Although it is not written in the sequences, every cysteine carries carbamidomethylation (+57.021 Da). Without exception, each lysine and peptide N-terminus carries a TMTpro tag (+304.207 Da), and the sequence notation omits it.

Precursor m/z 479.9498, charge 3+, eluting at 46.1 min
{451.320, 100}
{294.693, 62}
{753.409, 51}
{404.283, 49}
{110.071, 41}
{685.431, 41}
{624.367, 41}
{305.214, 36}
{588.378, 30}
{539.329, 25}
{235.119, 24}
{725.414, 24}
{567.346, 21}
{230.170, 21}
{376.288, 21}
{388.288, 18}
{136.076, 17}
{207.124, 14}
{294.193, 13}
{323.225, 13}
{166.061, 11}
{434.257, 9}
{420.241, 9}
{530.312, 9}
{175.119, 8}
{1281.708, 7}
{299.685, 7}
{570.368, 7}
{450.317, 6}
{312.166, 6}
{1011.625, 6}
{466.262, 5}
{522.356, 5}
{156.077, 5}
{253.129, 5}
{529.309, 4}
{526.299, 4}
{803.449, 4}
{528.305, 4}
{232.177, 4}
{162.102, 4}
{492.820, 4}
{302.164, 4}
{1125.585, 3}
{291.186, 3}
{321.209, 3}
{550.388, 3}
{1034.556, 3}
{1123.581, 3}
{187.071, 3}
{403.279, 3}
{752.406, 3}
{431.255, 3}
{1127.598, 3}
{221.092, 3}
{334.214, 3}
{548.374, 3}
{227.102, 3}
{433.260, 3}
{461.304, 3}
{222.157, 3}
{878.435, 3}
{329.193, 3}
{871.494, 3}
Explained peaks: 451.320 (y1), 588.378 (y2), 294.693 (y2^2), 685.431 (y3), 871.494 (y5), 1034.556 (y6), 404.283 (b1), 567.346 (b2), 624.367 (b3), 753.409 (b4), 570.368 (y2-H2O), 376.288 (a1), 725.414 (a4), 187.071 (int GE), 207.124 (int PH-CO), 221.092 (int YG), 227.102 (int EP), 235.119 (int PH), 110.071 (Imm-H), 136.076 (Imm-Y), 305.214 (cleaved tag)
Leading candidate: VYGEPHK
Assignment confidence: near certain, 99%
Other possibilities: none in contention
Calculated monoisotopic mass: 1436.8273 Da | Precursor mass error: +0.2 ppm | Backbone bonds with an ion: 6 of 6 | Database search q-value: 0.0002 | From protein: Protein transport protein Sec24A (Sec24a, Q3U2P1) | Order not fixed by the main ion series: none

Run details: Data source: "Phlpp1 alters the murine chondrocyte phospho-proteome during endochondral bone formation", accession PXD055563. Taxon: Mus musculus. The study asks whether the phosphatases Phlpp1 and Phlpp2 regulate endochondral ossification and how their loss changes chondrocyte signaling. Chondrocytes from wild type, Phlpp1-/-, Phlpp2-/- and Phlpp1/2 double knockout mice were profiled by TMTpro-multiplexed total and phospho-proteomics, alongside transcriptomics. The sample: material: chondrocytes; extract: total protein (unenriched); fraction: 07. The sample was digested using trypsin. The data come from Orbitrap Fusion Lumos.